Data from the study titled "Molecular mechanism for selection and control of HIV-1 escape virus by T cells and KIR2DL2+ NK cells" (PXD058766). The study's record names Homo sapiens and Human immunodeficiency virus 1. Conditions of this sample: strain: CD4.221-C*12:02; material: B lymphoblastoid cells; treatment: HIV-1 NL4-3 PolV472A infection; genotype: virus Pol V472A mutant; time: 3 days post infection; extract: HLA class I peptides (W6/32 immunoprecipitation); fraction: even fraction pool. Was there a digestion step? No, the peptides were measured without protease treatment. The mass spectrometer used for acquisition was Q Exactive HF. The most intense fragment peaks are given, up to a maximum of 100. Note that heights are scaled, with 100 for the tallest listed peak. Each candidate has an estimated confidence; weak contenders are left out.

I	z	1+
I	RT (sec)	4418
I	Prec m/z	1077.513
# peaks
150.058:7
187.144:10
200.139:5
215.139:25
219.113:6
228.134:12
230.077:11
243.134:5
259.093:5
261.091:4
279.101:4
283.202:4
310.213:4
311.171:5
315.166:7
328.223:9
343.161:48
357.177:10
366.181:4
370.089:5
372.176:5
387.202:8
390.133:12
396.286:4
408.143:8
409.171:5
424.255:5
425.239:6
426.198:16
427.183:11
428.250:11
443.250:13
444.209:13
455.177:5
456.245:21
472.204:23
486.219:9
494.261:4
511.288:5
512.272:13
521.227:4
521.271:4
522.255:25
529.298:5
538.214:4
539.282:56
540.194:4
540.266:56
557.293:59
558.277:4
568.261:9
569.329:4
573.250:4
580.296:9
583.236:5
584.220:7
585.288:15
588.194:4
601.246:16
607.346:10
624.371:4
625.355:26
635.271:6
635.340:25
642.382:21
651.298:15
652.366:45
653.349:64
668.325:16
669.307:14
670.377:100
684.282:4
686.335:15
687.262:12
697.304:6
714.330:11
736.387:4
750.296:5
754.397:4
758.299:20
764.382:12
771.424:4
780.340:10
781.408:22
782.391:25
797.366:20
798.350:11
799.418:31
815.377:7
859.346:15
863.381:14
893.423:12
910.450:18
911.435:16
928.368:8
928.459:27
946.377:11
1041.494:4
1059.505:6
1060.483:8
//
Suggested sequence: TIIDNIEEM (secure, 99%)
Modified residues: none | Chemical formula: C45H76N10O18S | Monoisotopic mass: 1076.5060 Da | Intensity explained: 61% | Backbone bonds with an ion: 7 of 8 | Source protein: C-type lectin domain family 2 member B (CLEC2B, Q92478) | Protein positions: 71-79 | Residues the ladder does not order: T1-I2
Fragment matches: 150.06 y1, 187.14 a2, 200.14 int. NI-CO, 215.14 b2, 228.13 int. NI, 230.08 int. DN, 243.13 int. IE, 259.09 int. EE, 261.09 y2-H2O, 279.10 y2, 328.22 b3, 343.16 int. IDN, 357.18 int. NIE, 372.18 int. IEE, 390.13 y3-H2O, 408.14 y3, 425.24 b4-H2O, 443.25 b4, 456.25 int. IIDN, 472.20 int. DNIE, 486.22 int. NIEE, 521.23 y4, 529.30 a5, 539.28 b5-H2O, 540.27 b5-NH3, 557.29 b5, 635.27 y5, 642.38 a6, 652.37 b6-H2O, 653.35 b6-NH3, 670.38 b6, 750.30 y6, 771.42 a7, 781.41 b7-H2O, 782.39 b7-NH3, 799.42 b7, 863.38 y7, 910.45 b8-H2O, 911.44 b8-NH3, 928.46 b8, 1059.51 precursor-H2O, 1060.48 precursor-NH3